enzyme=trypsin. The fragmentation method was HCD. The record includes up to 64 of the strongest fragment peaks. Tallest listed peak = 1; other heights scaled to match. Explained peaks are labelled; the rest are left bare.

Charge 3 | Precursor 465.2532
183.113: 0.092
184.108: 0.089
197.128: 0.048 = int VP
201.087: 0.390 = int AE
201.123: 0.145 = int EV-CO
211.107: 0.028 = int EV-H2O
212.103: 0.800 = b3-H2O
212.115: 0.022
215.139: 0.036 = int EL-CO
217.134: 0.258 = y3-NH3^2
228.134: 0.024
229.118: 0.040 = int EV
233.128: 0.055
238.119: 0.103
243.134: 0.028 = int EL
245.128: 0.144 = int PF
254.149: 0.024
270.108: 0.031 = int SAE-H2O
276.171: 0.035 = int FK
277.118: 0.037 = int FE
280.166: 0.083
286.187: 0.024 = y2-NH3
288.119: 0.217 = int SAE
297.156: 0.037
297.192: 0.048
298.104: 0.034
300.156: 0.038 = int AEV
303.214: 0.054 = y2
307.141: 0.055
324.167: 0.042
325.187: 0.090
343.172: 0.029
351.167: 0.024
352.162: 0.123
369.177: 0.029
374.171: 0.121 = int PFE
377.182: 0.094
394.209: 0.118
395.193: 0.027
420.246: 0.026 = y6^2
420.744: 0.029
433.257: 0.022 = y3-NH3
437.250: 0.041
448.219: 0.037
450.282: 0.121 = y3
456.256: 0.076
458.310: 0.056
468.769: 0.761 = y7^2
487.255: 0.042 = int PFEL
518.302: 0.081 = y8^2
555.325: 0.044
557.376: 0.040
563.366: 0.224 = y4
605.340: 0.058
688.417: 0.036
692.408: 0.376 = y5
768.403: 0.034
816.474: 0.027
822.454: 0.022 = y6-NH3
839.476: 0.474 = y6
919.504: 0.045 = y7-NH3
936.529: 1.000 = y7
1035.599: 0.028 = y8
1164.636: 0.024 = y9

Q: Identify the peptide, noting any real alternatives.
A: ASAEVPFELFKR
Match probability: 99%

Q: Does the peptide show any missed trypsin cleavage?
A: 1, located after K11.

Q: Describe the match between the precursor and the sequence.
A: The theoretical m/z is 465.2540, which gives an error of -1.7 ppm.

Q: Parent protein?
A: Serine cycle enzyme, putative (CT0720, Q8KEG9), residues 118 to 129.

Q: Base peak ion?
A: m/z 936.529 = y7; the last 7 residues (PFELFKR), charge 1+.